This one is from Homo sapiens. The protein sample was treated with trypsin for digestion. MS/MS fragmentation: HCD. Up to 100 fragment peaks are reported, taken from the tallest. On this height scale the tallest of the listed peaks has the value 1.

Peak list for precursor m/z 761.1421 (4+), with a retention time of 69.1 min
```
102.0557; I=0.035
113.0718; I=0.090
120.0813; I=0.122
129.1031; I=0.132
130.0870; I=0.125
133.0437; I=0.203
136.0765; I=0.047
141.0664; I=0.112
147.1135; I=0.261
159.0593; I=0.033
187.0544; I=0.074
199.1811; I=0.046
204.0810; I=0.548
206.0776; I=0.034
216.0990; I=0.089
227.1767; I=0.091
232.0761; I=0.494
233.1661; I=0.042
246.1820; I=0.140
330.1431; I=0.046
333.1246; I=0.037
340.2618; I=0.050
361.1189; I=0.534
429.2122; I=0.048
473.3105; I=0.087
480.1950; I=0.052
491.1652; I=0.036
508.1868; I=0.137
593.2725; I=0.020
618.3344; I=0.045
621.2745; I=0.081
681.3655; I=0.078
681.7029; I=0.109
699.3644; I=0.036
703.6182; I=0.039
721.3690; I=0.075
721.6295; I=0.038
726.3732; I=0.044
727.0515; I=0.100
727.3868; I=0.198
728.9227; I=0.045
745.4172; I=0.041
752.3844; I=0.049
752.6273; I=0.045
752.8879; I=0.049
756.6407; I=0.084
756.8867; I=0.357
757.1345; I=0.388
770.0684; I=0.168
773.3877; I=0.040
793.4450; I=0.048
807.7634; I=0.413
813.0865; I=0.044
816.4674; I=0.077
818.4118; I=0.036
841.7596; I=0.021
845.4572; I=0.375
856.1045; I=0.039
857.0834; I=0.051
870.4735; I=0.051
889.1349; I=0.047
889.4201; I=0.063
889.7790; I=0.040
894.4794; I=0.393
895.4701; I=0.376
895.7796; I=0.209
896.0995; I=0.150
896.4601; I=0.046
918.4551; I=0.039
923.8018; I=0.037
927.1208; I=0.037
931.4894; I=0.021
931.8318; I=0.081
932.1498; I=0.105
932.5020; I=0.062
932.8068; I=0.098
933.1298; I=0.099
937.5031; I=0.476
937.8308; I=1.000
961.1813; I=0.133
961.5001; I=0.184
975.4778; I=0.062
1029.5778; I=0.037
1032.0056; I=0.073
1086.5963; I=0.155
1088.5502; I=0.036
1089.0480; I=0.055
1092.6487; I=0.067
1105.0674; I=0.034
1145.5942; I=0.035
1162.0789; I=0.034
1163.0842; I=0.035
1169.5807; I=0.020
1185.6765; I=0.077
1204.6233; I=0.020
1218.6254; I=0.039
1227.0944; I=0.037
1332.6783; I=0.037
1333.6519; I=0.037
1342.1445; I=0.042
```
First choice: C(cam)AEFILEHGRNEEGIFRLPGQDNLVK
Estimated probability: 0.99
Formula: C133H209N39O41S | Theoretical neutral mass: 3040.5189 Da | Share of listed intensity explained: 66% | Measured neutral mass: 3040.539 Da | Residues the ladder does not order: G9-E12, G14-L18, P19-D22
Matched peaks:
- immonium E, 102.06
- immonium F, 120.08
- y1-18, 129.10
- y1-17, 130.09
- a1, 133.04
- y1, 147.11
- internal-IL-28, 199.18
- a2, 204.08
- internal-IL, 227.18
- b2, 232.08
- y2, 246.18
- a3, 333.12
- b3, 361.12
- y4, 473.31
- a4, 480.20
- b4, 508.19
- b5, 621.27
- y18(3+), 681.37
- y18(3+) M+1, 681.70
- y6-17, 699.36
- y19(3+), 727.05
- y19(3+) M+1, 727.39
- y13(2+), 728.92
- precursor-18(4+), 756.64
- precursor-17(4+), 756.89
- precursor-17(4+) M+1, 757.13
- y20(3+), 770.07
- y14(2+), 793.45
- y21(3+), 807.76
- y22(3+), 845.46
- b22(3+), 857.08
- y8, 870.47
- y23(3+), 894.48
- y24(3+), 937.50
- y24(3+) M+1, 937.83
- y25(3+), 961.18
- y20-18(2+), 1145.59
- b23(2+), 1342.14